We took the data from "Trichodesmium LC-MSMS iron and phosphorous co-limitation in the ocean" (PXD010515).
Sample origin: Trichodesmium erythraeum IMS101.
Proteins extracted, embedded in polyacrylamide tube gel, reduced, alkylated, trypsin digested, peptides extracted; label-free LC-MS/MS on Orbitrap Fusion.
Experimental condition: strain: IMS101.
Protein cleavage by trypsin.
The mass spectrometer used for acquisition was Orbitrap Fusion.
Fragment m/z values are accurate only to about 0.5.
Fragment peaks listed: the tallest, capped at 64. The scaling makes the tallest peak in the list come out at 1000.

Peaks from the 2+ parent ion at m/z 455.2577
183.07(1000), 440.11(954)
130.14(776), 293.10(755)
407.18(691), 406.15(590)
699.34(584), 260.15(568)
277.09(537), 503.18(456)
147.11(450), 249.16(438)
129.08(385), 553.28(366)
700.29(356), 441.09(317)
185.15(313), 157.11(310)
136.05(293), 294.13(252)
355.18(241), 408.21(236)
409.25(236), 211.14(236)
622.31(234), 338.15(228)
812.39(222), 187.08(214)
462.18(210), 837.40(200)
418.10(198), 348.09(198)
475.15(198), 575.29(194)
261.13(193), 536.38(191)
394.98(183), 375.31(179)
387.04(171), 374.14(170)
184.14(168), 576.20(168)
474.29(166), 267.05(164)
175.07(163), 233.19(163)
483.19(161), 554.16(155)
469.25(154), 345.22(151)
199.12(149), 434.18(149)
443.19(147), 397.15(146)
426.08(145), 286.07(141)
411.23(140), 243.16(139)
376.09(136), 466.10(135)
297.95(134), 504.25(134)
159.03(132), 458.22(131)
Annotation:
147.11 y1
260.15 y2
407.18 y3
536.38 y4
699.34 y5
812.39 y6
211.14 b2
374.14 b3
503.18 b4
129.08 y1-18
243.16 y2-17
183.07 a2
622.31 a5
136.05 immonium Y
408.21 y3 M+1
504.25 b4 M+1
Best hit: PLYEFIK
Conf.: 0.99
Modifications: none | Chemical formula: C46H68N8O11 | Protein match: 6-phosphogluconolactonase (pgl, Q118T7) | Residues: 48-54 | Residues whose order the peaks leave open: none